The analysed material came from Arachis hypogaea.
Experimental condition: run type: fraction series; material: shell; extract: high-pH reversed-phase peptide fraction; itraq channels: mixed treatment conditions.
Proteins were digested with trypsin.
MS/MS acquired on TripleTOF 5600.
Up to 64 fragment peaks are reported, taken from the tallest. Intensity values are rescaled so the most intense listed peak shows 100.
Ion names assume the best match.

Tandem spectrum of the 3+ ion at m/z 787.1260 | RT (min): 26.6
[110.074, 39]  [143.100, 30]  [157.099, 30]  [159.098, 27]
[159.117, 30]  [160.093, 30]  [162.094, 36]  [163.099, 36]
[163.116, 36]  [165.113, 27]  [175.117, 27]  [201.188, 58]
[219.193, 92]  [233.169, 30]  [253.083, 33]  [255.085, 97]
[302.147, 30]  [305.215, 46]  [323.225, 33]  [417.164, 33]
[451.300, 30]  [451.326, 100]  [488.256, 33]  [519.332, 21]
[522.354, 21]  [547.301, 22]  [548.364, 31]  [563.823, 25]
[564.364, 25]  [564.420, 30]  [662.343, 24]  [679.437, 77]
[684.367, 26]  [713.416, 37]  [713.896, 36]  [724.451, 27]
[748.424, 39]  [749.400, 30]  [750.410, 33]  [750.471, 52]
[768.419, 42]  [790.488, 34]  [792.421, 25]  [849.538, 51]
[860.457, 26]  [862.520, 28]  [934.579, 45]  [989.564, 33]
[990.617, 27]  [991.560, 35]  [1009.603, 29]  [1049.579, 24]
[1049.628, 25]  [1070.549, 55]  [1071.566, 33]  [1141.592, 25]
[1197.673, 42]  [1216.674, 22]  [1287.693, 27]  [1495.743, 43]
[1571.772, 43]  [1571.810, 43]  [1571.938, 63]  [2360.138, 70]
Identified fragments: y1 at 451.326, y2 at 522.354, y4 at 724.451, y6 at 934.579, y7 at 1049.628, b5 at 790.488, b8^2+ at 563.823, b9 at 1197.673, b11^2+ at 713.416, immonium H at 110.074, tag ion at 305.215
Potential peptides:
1. (+304.21)-TLTLGAQHALDPLTTAK(+304.21) (prob. 0.99)
Modified residues: an iTRAQ 8-plex tag on the N-terminus and an iTRAQ 8-plex tag on K17; Theoretical neutral mass: 2358.3732 Da; Error: -7.2 ppm; Share of listed intensity explained: 18%; Bonds covered: 8 of 16; Precursor neutral mass: 2358.356 Da; Specificity: one end was not made by the enzyme; Order not fixed by the main ion series: T1-G5, A6-H8, P12-L13